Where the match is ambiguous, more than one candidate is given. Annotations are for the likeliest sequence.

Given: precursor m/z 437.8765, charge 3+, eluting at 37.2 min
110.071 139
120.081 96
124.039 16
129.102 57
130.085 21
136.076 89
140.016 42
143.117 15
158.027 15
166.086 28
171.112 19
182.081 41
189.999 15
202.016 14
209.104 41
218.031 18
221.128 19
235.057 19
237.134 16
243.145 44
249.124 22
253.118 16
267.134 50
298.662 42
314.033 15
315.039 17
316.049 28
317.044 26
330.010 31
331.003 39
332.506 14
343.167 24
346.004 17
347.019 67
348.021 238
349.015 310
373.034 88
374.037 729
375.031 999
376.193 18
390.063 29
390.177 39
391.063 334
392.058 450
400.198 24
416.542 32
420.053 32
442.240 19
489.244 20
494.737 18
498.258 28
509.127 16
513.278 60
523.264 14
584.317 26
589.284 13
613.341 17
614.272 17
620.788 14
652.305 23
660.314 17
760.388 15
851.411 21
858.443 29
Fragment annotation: 182.081 y1, 253.118 y2, 390.177 y3, 489.244 y4, 652.305 y5, 620.788 y10^2, 343.167 b3, 442.240 b4, 513.278 b5, 660.314 b6, 858.443 b8-CH4SO, 416.542 prec-CH4SO^3, 110.071 imm. H, 136.076 imm. Y
Peptide candidates: {"ADRVAM(ox)YVHAY": 0.90}
Modifications: oxidation on M6; Elemental formula: C58H86N16O17S; Calculated monoisotopic mass: 1310.6078 Da; Precursor error: -0.1 ppm; Bond coverage: 9 of 10; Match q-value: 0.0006; From protein: Proteasome subunit alpha type-3 (PSMA3, P25788); Protein's organism: Homo sapiens; Observed mass: 1310.608 Da; Order not shown by the fragments: D2-R3

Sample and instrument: The study covers Escherichia coli and Homo sapiens. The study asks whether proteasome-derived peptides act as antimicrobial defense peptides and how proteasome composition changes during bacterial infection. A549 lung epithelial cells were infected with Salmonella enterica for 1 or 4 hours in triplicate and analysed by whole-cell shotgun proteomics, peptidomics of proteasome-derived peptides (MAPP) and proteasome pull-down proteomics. Recorded for this sample: strain: A549; material: cells. Take into account that no protease digestion was applied to these peptides. The instrument in this experiment was Orbitrap Exploris 480; ions were fragmented by HCD.